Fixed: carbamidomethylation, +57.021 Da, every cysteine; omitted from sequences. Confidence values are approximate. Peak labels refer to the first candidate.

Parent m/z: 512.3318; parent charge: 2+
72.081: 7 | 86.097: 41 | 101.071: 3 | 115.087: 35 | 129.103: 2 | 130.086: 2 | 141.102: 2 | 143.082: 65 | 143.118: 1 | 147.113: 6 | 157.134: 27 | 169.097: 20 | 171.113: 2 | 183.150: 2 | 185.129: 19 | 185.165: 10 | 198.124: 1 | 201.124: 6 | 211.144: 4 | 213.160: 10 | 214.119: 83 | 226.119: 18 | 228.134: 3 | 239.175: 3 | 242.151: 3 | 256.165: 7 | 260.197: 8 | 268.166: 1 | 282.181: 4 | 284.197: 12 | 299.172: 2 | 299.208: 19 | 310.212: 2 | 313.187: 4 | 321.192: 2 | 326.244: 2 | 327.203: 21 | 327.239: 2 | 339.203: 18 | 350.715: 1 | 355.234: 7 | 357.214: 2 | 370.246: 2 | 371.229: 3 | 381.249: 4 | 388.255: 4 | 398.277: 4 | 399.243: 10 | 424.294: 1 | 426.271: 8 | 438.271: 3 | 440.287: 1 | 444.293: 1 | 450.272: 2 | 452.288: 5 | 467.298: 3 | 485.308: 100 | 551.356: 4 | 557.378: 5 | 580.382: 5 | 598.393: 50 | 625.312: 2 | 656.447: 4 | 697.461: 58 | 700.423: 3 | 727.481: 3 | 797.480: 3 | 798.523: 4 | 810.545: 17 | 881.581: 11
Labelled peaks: y1 (147.113), y2 (260.197), y3 (388.255), y4 (485.308), y5 (598.393), y6 (697.461), y7 (810.545), y8 (881.581), b2 (143.082), b3 (214.119), b4 (327.203), b5 (426.271), y1-H2O (129.103), y1-NH3 (130.086), y3-H2O (370.246), y3-NH3 (371.229), y4-H2O (467.298), a2 (115.087), a4 (299.208), a5 (398.277), int. AL-CO (157.134), int. LP-CO (183.150), int. AL (185.129), int. LV-CO (185.165), int. PQ-CO (198.124), int. LP (211.144), int. LV (213.160), int. PQ (226.119), int. QL (242.151), int. AAL (256.165), int. ALV (284.197), int. VLP (310.212), int. LVL (326.244), int. LPQ (339.203), int. AALV (355.234), int. VLPQ (438.271), int. LPQL (452.288), V immonium (72.081), L/I immonium (86.097), Q immonium (101.071)
Possible sequences: {"AAALVLPQLK": 0.99}
Modifications: none; Explained intensity: 86%; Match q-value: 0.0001; Protein match: Glyceraldehyde-3-phosphate dehydrogenase 1 (gap1, P49433); Position in protein: 217-226; Observed mass: 1022.649 Da

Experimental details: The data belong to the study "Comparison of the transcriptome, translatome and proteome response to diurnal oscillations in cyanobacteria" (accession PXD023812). The sample was taken from Synechocystis sp. PCC 6803 substr. GT-I. Sample details: strain: PCC 6803 substrain GT-I; material: cells; medium: BG-11; setting: turbidostat photobioreactor, artificial day-night light regime, 7% CO2. Protease used: trypsin. How were the spectra acquired? On Q Exactive HF, using HCD.